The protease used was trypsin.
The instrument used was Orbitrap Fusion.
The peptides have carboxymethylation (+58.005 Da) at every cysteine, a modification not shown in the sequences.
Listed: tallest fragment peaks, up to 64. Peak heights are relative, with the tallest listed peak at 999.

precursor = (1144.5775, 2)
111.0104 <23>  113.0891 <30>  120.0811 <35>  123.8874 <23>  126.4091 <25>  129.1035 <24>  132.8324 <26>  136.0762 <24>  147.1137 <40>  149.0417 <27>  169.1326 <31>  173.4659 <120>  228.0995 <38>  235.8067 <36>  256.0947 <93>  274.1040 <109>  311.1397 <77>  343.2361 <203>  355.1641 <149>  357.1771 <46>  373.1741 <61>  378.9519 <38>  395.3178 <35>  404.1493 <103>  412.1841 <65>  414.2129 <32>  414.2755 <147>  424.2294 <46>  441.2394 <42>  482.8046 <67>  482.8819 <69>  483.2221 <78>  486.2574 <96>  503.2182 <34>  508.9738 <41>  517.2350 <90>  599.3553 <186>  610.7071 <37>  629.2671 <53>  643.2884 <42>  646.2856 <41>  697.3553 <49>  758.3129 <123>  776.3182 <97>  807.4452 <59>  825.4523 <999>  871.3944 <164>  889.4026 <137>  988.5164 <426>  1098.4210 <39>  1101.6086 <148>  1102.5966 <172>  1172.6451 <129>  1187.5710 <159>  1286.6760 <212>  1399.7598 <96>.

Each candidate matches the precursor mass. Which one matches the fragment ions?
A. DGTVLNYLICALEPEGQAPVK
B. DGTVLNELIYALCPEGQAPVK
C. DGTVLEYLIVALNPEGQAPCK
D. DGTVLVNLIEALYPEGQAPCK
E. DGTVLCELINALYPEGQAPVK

E
Matched b and y ions: 8 for A, 8 for B, 4 for C, 4 for D and 16 for E.

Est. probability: 99%
Peak labels: {"825.4523": "y8", "988.5164": "y9", "1286.6760": "y12", "343.2361": "y3", "599.3553": "y6", "871.3944": "b8-H2O", "1187.5710": "b11", "355.1641": "b4-H2O", "1101.6086": "y10", "414.2755": "y4", "889.4026": "b8", "1172.6451": "y11", "758.3129": "b7-H2O", "274.1040": "b3", "404.1493": "int. LCE", "776.3182": "b7", "486.2574": "b5", "1399.7598": "y13", "256.0947": "b3-H2O", "517.2350": "int. LCEL", "483.2221": "int. PEGQA", "412.1841": "int. PEGQ", "373.1741": "b4", "807.4452": "y8-H2O", "629.2671": "b6-H2O", "147.1137": "y1", "503.2182": "int. VLCE", "136.0762": "Y immonium", "129.1035": "y1-H2O"}